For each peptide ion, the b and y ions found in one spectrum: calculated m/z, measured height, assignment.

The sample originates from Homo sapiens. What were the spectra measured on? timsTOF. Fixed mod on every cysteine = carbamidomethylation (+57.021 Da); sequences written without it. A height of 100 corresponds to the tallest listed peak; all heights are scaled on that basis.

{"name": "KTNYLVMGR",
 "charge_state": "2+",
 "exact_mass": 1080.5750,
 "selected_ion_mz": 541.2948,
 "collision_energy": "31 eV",
 "data": [[363.181, 39, "y3"], [462.249, 69, "y4"], [575.333, 100, "y5"], [620.340, 54, "b5"], [738.397, 50, "y6"], [850.449, 45, "b7"], [852.440, 59, "y7"], [953.487, 59, "y8"]]}

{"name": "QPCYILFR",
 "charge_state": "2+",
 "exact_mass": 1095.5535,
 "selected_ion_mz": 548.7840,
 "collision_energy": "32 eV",
 "data": [[435.271, 100, "y3"], [548.355, 43, "y4"], [711.419, 84, "y5"], [871.449, 57, "y6"], [968.502, 23, "y7"]]}

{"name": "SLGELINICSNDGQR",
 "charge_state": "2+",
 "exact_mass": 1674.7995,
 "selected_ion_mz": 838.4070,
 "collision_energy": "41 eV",
 "data": [[258.145, 61, "b3"], [360.199, 67, "y3"], [387.187, 25, "b4"], [475.226, 56, "y4"], [500.271, 100, "b5"], [613.356, 64, "b6"], [676.301, 59, "y6"], [836.332, 69, "y7"], [840.483, 76, "b8"], [949.416, 72, "y8"], [1063.458, 70, "y9"], [1176.543, 73, "y10"]]}

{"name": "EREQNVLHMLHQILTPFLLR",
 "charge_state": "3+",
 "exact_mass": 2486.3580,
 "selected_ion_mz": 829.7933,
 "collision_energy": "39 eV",
 "data": [[569.277, 43, "b9^2"], [625.819, 59, "b10^2"], [645.408, 80, "y5"], [741.437, 100, "y12^2"], [746.456, 36, "y6"], [758.378, 69, "b12^2"], [814.920, 9, "b13^2"], [859.540, 21, "y7"], [866.508, 66, "y14^2"], [871.462, 64, "b14^2"], [972.624, 21, "y8"], [1157.130, 66, "b19^2"]]}

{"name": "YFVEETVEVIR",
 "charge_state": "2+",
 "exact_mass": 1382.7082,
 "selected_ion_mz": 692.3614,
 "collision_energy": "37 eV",
 "data": [[288.203, 42, "y2"], [311.139, 45, "b2"], [387.271, 18, "y3"], [410.207, 36, "b3"], [516.314, 76, "y4"], [615.382, 100, "y5"], [668.293, 55, "b5"], [716.430, 51, "y6"], [769.340, 25, "b6"], [845.473, 68, "y7"], [974.515, 64, "y8"], [1073.584, 29, "y9"], [1096.520, 11, "b9"], [1220.652, 39, "y10"]]}

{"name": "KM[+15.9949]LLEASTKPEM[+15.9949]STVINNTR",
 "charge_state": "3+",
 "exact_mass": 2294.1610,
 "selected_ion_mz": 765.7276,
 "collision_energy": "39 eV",
 "data": [[502.306, 42, "b4"], [617.337, 77, "y5"], [639.311, 53, "y11^2"], [696.349, 75, "b12^2"], [789.417, 52, "b7"], [1010.508, 70, "b18^2"], [1018.560, 69, "b9"], [1084.040, 100, "y19^2"], [1277.615, 49, "y11"], [1391.691, 38, "b12"]]}

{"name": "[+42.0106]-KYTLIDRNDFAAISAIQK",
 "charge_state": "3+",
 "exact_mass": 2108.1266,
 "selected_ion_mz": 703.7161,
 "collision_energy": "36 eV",
 "data": [[334.176, 47, "b2"], [435.224, 100, "b3"], [581.299, 93, "b9^2"], [589.314, 75, "y11^2"], [781.420, 27, "y14^2"], [782.412, 44, "b13^2"], [837.962, 81, "y15^2"], [888.486, 90, "y16^2"], [1177.621, 34, "y11"]]}

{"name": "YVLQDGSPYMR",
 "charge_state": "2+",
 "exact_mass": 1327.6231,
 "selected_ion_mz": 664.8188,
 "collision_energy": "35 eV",
 "data": [[263.139, 100, "b2"], [376.223, 50, "b3"], [566.276, 83, "y4"], [653.308, 58, "y5"], [676.330, 52, "b6"], [710.329, 62, "y6"], [763.362, 19, "b7"], [825.356, 69, "y7"], [953.415, 90, "y8"], [1066.499, 50, "y9"], [1154.519, 42, "b10"]]}

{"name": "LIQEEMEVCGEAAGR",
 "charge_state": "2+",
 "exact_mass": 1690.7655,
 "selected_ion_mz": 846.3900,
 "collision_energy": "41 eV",
 "data": [[227.175, 68, "b2"], [484.277, 43, "b4"], [503.257, 47, "y5"], [560.279, 73, "y6"], [613.319, 100, "b5"], [720.309, 48, "y7"], [819.378, 47, "y8"], [948.420, 31, "y9"], [972.471, 69, "b8"], [1079.461, 79, "y10"], [1208.503, 43, "y11"]]}